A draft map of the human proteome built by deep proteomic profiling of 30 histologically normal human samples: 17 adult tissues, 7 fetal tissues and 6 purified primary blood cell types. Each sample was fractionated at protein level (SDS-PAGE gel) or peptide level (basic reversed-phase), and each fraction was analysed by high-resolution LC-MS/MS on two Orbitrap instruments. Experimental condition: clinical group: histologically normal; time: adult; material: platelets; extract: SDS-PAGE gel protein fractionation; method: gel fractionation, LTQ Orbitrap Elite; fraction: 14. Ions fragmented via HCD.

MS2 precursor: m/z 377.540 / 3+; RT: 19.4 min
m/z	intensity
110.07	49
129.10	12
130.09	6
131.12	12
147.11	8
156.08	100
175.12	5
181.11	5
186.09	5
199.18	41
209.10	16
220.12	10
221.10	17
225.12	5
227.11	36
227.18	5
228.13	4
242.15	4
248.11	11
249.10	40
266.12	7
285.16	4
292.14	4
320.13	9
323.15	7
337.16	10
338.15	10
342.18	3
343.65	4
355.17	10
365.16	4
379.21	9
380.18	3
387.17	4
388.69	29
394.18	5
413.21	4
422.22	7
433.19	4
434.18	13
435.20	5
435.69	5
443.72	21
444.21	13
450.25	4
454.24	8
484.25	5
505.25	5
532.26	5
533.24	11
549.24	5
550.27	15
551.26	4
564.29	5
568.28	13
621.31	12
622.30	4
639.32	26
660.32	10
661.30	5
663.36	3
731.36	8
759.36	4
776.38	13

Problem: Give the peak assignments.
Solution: 110.07 imm H, 156.08 y1, 186.09 internal-AN, 199.18 a2, 209.10 y2-H2O, 227.11 y2, 227.18 b2, 228.13 internal-VQ, 242.15 internal-IQ, 266.12 internal-QH, 285.16 internal-ANV, 323.15 internal-HAN, 337.16 y3-H2O, 338.15 y3-NH3, 342.18 internal-NVQ, 355.17 y3, 379.21 internal-IQH, 380.18 y7-NH3²⁺, 388.69 y7²⁺, 413.21 internal-ANVQ, 422.22 internal-HANV, 444.21 y8-NH3²⁺, 450.25 internal-IQHA, 454.24 y4, 551.26 y5-NH3, 568.28 y5, 622.30 y6-NH3, 639.32 y6, 759.36 y7-NH3, 776.38 y7

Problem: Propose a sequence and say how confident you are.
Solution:
1) LIQHANVQAH (firm)

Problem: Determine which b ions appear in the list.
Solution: b2.

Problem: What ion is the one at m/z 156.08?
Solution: It is y1 at m/z 156.08: the last residue (H), charge 1+.